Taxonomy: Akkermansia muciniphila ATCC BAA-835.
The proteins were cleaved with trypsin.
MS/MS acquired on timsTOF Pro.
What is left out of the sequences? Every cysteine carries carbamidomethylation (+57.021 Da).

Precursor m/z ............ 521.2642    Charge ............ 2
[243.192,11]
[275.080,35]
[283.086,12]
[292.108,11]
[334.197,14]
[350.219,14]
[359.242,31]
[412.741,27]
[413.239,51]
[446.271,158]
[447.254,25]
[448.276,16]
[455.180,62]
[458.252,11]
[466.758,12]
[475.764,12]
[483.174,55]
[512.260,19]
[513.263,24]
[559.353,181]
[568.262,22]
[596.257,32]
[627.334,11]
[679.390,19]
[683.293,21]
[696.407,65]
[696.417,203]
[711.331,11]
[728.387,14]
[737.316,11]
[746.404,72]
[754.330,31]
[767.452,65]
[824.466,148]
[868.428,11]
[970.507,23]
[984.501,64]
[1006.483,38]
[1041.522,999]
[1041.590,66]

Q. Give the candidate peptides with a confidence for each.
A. GCGAHLSALR (prob. 99%)

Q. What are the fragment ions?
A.
275.080	b3
359.242	y3
412.741	y8 2+
446.271	y4
455.180	a5
483.174	b5
512.260	parent-H2O 2+
559.353	y5
568.262	a6
596.257	b6
679.390	y6-NH3
683.293	b7
696.417	y6
754.330	b8
767.452	y7
824.466	y8
984.501	y9
1041.522	parent

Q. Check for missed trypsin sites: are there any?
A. No, none.

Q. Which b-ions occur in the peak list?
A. b3, b5, b6, b7 and b8.

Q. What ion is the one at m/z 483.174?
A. The peak at m/z 483.174 belongs to b5, i.e. the first 5 residues (GCGAH), charge 1+.